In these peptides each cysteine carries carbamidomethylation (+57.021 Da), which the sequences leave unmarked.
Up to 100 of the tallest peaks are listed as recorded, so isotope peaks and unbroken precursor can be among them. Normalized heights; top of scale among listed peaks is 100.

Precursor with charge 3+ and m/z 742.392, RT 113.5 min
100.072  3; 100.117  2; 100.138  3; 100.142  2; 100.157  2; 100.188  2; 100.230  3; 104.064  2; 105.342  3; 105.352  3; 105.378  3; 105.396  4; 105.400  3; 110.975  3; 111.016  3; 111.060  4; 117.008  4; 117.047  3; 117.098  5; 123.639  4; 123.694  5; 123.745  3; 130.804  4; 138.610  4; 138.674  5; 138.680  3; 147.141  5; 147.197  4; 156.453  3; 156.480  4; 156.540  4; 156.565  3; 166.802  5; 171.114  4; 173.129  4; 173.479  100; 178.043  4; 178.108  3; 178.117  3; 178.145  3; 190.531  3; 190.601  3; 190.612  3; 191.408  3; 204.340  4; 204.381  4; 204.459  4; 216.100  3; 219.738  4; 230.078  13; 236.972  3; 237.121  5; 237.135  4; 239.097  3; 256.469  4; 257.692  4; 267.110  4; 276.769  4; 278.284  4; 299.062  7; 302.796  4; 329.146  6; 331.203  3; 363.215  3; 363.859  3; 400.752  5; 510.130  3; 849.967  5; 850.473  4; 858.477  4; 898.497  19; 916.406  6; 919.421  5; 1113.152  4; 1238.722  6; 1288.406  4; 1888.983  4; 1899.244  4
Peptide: NDVTPPPHEPGLLPVWLSEK
Assignment confidence: probable, 90%
Could also be: none in contention
PTMs: none
Molecular formula: C103H157N25O30
Calculated monoisotopic mass: 2224.1528 Da
Matched intensity: 14%
Bond coverage: 6 of 19
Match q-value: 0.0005
From protein: Iron-sulfur cluster carrier protein (DVU_2109, Q72A88)
Location: 413-432
Organism: Nitratidesulfovibrio vulgaris
Observed mass: 2224.154 Da
Order not fixed by the main ion series: N1-D2, P6-E9, P10-L13, P14-K20
Fragment ions: 230.08 -> b2 | 329.15 -> b3 | 849.97 -> y15^2 | 850.47 -> y15^2 isotope | 858.48 -> y7 | 898.50 -> y16^2 | 1238.72 -> y11

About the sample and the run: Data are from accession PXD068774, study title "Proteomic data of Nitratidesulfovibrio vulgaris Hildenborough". Source species: Nitratidesulfovibrio vulgaris str. Hildenborough. The study examines how the sulfonamide antibiotic sulfamethoxazole (SMX) affects the physiology and proteome of the sulfate-reducing bacterium Nitratidesulfovibrio vulgaris Hildenborough, which transforms SMX anaerobically. Triplicate cultures grown on hydrogen plus acetate with sulfate, with or without 100 µM SMX, and SMX cultures grown with lactate and sulfate were harvested in stationary phase for label-free shotgun proteomics. Sample conditions: strain: Hildenborough DSM 644; material: whole cell pellet; treatment: no sulfamethoxazole; dose: 0 µM; medium: hydrogen, acetate, sulfate; time: day 31, late stationary phase; extract: tryptic digest of crude extract. Digested with trypsin. The fragmentation method was HCD, and the measurements were made on Orbitrap Fusion.